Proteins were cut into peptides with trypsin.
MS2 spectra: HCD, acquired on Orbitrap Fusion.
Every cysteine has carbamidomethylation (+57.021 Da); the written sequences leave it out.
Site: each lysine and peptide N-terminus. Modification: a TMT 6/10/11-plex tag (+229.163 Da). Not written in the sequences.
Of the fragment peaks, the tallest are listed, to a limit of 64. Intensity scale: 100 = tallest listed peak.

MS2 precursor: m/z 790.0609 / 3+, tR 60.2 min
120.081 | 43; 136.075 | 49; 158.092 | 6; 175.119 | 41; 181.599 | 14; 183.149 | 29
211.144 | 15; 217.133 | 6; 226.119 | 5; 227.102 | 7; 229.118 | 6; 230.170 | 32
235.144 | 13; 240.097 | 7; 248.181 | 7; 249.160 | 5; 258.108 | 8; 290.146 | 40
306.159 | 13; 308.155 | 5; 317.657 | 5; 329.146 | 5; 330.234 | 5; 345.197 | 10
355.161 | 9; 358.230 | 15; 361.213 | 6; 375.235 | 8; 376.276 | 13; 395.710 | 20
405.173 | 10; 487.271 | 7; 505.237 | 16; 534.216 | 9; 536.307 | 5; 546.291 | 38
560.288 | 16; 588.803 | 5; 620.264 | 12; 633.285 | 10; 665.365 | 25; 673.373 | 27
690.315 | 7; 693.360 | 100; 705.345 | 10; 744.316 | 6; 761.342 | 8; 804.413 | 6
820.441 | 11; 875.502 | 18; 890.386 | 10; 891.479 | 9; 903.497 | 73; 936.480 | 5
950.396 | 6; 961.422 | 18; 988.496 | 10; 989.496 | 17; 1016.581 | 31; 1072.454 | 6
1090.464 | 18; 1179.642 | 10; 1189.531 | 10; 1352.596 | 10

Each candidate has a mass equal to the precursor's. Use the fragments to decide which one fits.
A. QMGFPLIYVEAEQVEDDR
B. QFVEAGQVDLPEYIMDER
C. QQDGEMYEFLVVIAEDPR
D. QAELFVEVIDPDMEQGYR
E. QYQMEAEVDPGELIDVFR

Candidate A, QMGFPLIYVEAEQVEDDR.

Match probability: 99%
Annotation: 120.081 imm(F), 136.075 imm(Y), 158.092 y1-NH3, 175.119 y1, 183.149 internal PL-CO, 211.144 internal PL, 229.118 internal VE, 230.170 cleaved tag, 240.097 internal EQ-H2O, 258.108 internal EQ, 290.146 y2, 329.146 internal AEQ, 330.234 a1, 358.230 b1, 405.173 y3, 534.216 y4, 546.291 b3, 633.285 y5, 665.365 a4, 693.360 b4, 744.316 y6-NH3, 761.342 y6, 875.502 a6, 890.386 y7, 903.497 b6, 961.422 y8, 1016.581 b7, 1072.454 y9-H2O, 1090.464 y9, 1179.642 b8, 1189.531 y10, 1352.596 y11